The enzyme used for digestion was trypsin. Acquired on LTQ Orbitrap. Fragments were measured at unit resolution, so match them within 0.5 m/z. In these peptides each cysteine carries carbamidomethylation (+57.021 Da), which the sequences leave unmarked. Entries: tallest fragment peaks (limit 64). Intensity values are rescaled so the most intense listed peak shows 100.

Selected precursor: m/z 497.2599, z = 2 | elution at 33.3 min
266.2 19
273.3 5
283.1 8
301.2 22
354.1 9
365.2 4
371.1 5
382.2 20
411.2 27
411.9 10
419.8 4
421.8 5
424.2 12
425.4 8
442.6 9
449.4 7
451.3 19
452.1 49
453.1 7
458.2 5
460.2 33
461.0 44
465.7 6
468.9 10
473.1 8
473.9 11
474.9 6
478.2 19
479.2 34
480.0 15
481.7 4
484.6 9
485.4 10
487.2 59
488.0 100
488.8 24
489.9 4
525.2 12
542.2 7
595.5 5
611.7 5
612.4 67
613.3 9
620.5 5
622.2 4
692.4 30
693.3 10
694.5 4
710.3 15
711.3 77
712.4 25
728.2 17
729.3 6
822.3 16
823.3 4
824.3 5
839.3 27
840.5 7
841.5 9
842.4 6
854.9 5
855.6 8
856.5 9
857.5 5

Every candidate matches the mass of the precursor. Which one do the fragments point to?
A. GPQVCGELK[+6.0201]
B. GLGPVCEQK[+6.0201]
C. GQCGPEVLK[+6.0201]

A, i.e. GPQVCGELK[+6.0201].

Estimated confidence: 99%
Marked peaks: y2 (266.2), b3 (283.1), b4-NH3 (365.2), b4 (382.2), y4 (452.1), y4 isotope (453.1), y8++ (468.9), precursor-H2O++ (488.0), b5-NH3 (525.2), b5 (542.2), y5 (612.4), y5 isotope (613.3), b7-H2O (710.3), y6 (711.3), y6 isotope (712.4), b7 (728.2), b7 isotope (729.3), b8-NH3 (824.3), y7 (839.3)